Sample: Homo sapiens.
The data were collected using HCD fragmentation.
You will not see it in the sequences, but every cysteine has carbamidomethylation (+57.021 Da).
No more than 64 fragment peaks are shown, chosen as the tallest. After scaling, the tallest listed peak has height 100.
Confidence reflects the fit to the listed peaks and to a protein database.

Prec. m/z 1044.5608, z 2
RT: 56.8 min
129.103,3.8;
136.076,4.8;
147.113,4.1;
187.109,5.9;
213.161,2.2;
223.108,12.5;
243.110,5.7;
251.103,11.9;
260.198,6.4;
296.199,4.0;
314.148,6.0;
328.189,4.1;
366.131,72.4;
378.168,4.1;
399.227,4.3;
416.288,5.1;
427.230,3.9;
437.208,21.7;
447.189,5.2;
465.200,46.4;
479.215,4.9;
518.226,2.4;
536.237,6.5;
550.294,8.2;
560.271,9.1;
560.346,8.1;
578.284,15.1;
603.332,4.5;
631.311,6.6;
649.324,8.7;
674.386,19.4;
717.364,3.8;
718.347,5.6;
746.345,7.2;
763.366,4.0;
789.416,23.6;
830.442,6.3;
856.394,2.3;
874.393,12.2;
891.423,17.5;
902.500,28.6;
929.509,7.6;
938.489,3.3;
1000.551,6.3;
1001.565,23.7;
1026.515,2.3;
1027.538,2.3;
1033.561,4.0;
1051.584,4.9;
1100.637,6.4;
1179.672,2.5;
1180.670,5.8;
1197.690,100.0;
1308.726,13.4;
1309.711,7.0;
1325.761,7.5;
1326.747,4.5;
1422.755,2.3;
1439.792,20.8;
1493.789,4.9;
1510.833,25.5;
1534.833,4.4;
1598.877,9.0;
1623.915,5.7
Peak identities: {"y1": 147.11, "y2": 260.20, "y4": 416.29, "y6": 560.35, "y7": 674.39, "y8": 789.42, "y9": 902.50, "y10": 1001.57, "y11": 1100.64, "y12": 1197.69, "y13": 1325.76, "y14": 1439.79, "y15": 1510.83, "y16": 1623.92, "b2": 251.10, "b3": 366.13, "b4": 465.20, "b5": 578.28, "b6": 649.32, "b7": 763.37, "b8": 891.42, "y1-H2O": 129.10, "y12-H2O": 1179.67, "y12-NH3": 1180.67, "y13-NH3": 1308.73, "y14-NH3": 1422.76, "b4-H2O": 447.19, "b5-H2O": 560.27, "b6-H2O": 631.31, "b7-NH3": 746.35, "b8-NH3": 874.39, "a2": 223.11, "a4": 437.21, "int(VI)": 213.16, "int(NQ)": 243.11, "int(PVV)": 296.20, "int(ANQ)": 314.15, "int(DVI)": 328.19, "int(YDV)": 378.17, "int(DVIA)": 399.23, "int(IANQ)": 427.23, "imm Y": 136.08}
Best hit: SYDVIANQPVVIDNGSGVIK
Assignment confidence: 0.99
Alternative assignments: nothing close
Molecular formula: C92H150N24O31
Calculated monoisotopic mass: 2087.0899 Da
Precursor mass error: +8.2 ppm
Intensity explained: 84%
Backbone bonds with an ion: 16 of 19
Protein match: Alpha-centractin (ACTR1A, P61163)
Organism: Homo sapiens
Neutral mass: 2087.107 Da
Order not shown by the fragments: S1-Y2, G15-S16, G17-V18